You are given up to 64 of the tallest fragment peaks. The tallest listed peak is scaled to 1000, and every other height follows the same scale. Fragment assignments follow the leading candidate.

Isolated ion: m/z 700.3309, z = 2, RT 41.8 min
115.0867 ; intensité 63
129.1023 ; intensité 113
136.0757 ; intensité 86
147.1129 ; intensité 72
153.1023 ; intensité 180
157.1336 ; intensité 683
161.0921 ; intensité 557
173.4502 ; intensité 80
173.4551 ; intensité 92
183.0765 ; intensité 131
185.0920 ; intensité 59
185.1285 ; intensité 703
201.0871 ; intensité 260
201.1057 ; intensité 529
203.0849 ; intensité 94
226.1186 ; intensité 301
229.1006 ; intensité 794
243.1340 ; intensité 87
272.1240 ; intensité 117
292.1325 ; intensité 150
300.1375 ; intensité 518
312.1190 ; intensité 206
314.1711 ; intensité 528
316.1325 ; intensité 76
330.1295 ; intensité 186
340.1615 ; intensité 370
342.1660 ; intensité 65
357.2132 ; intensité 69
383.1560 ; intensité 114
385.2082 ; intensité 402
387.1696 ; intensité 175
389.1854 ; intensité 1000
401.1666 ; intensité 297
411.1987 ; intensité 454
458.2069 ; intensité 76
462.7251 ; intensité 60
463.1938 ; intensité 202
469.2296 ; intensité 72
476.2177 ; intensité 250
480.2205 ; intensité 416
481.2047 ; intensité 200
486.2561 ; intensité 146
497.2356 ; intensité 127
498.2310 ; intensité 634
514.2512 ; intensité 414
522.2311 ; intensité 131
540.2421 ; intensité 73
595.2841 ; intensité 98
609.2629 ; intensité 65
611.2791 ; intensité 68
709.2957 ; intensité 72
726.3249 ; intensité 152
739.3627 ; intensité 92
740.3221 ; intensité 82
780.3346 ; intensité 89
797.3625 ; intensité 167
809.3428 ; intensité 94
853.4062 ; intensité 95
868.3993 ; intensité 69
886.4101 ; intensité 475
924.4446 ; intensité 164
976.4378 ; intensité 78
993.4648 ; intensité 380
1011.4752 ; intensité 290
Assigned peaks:
y2+	161.0921
y3+	292.1325
y4+	389.1854
y5+	476.2177
y9+	886.4101
b2+	185.1285
b3+	314.1711
b4+	385.2082
b5+	514.2512
b7+	739.3627
b8+	853.4062
b9+	924.4446
b10+	1011.4752
y5-H2O+	458.2069
y9-H2O+	868.3993
b10-H2O+	993.4648
a2+	157.1336
a4+	357.2132
a5+	486.2561
int(EA-H2O)	183.0765
int(SP)	185.0920
int(EA)	201.0871
int(PM-CO)	201.1057
int(MA)	203.0849
int(PQ)	226.1186
int(PM)	229.1006
int(IE)	243.1340
int(PMA)	300.1375
int(EAE-H2O)	312.1190
int(SPM)	316.1325
int(EAE)	330.1295
int(PQN)	340.1615
int(ASPM)	387.1696
int(PQNA)	411.1987
int(PQNAS)	498.2310
int(PQNASP)	595.2841
Rank 1: AIEAEPQNASPMAA
Confidence: 0.99
Modifications: none
Chemical formula: C58H94N16O22S
Calculated monoisotopic mass: 1398.6449 Da
Precursor mass error: +1.7 ppm
Share of listed intensity explained: 77%
Backbone bonds with an ion: 10 of 13
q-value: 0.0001
Source protein: cytochrome-c oxidase (ccoN, A0AA86ANA7)
Location: 475-488
Species: Sulfurospirillum multivorans
Observed mass: 1398.647 Da

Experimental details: The study covers Sulfurospirillum multivorans and Sulfurospirillum cavolei NBRC 109482. Recorded for this sample: material: cells; extract: crude extract, short SDS gel cleanup. Enzyme: trypsin. The instrument was Orbitrap Fusion, and the fragmentation method was HCD.